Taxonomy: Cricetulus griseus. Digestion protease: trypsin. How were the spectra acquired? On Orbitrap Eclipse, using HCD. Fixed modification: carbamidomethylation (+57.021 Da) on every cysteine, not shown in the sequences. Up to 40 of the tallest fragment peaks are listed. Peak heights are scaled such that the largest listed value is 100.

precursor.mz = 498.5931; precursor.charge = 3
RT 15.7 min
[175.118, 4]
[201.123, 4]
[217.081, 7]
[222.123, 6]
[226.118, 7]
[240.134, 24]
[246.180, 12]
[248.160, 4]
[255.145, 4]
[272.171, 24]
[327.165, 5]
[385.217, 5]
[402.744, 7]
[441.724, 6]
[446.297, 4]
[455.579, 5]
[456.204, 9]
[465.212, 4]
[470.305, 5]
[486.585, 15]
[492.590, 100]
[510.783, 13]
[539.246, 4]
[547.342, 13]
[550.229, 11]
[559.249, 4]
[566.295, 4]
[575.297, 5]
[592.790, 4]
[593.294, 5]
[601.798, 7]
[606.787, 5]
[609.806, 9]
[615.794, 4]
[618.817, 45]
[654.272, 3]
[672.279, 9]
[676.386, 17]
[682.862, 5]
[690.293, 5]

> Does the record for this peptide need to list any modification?
Modifications to report: none.

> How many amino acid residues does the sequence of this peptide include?
13 residues in total.

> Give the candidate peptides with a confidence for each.
1) EKSETDKETSLVK	99%

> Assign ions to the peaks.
[(201.123, "internal-SL"), (217.081, "internal-SE"), (240.134, "b2-H2O"), (246.180, "y2"), (327.165, "b3-H2O"), (402.744, "y7²⁺"), (446.297, "y4"), (455.579, "y12³⁺"), (456.204, "b4-H2O"), (465.212, "b8-H2O²⁺"), (492.590, "precursor-H2O³⁺"), (510.783, "y9²⁺"), (547.342, "y5"), (559.249, "b10-H2O²⁺"), (566.295, "y10-H2O²⁺"), (575.297, "y10²⁺"), (609.806, "y11-H2O²⁺"), (615.794, "b11-H2O²⁺"), (618.817, "y11²⁺"), (672.279, "b6-H2O"), (676.386, "y6"), (682.862, "y12²⁺"), (690.293, "b6")]